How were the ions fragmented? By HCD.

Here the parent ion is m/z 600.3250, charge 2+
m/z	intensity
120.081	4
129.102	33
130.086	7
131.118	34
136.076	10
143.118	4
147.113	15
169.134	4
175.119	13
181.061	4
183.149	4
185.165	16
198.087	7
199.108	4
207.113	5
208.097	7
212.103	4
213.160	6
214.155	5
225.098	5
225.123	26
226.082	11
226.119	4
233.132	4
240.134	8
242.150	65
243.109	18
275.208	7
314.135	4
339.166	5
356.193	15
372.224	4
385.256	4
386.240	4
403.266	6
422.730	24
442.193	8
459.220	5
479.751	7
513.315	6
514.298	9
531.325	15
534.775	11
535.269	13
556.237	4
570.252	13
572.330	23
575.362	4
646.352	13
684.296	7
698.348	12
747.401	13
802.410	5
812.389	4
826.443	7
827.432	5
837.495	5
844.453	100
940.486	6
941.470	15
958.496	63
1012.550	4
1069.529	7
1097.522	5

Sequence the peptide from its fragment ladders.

The precursor's neutral mass is 1198.635 Da, given m/z 600.3250 and charge 2+.

With water plus a proton (19.018) as the starting point, the y ladder from the C-terminus reads:
y1 147.113: +128.095 = K
y2 275.208: +128.095 = K
y3 403.266: +128.058 = Q
y4 531.325: +128.059 = Q
y5 646.352: +115.027 = D
y6 747.401: +101.049 = T
y7 844.453: +97.052 = P
y8 958.496: +114.043 = N
MH+ minus the last y ion: 241.15 = a gap that fits L/I + Q (order open)

b ladder from the N-terminus, baseline proton = 1.007:
b2 242.150: +241.143 = a gap that fits L/I + Q (order open)
b3 356.193: +114.043 = N

Result: <gap 241.143>NPTDQQKK, incomplete where a mass is shown.

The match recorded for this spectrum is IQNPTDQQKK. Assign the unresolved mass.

241.143: IQ, 241.143 by calculation
Total: 1198.631 Da calculated, 1198.635 Da from the precursor.

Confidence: 0.99
Marked peaks:
- y1-H2O, 129.102
- y1-NH3, 130.086
- y1, 147.113
- internal PT, 199.108
- internal NP, 212.103
- a2, 214.155
- b2-NH3, 225.123
- b2, 242.150
- internal QN, 243.109
- y2, 275.208
- internal PTD, 314.135
- b3-NH3, 339.166
- b3, 356.193
- y3-H2O, 385.256
- y3-NH3, 386.240
- y3, 403.266
- y7 2+, 422.730
- internal PTDQ, 442.193
- y8 2+, 479.751
- y4-H2O, 513.315
- y4-NH3, 514.298
- y4, 531.325
- y9-H2O 2+, 534.775
- y9-NH3 2+, 535.269
- internal PTDQQ, 570.252
- y5, 646.352
- internal PTDQQK, 698.348
- y6, 747.401
- y7-H2O, 826.443
- y7-NH3, 827.432
- y7, 844.453
- y8-H2O, 940.486
- y8-NH3, 941.470
- y8, 958.496
- y9-NH3, 1069.529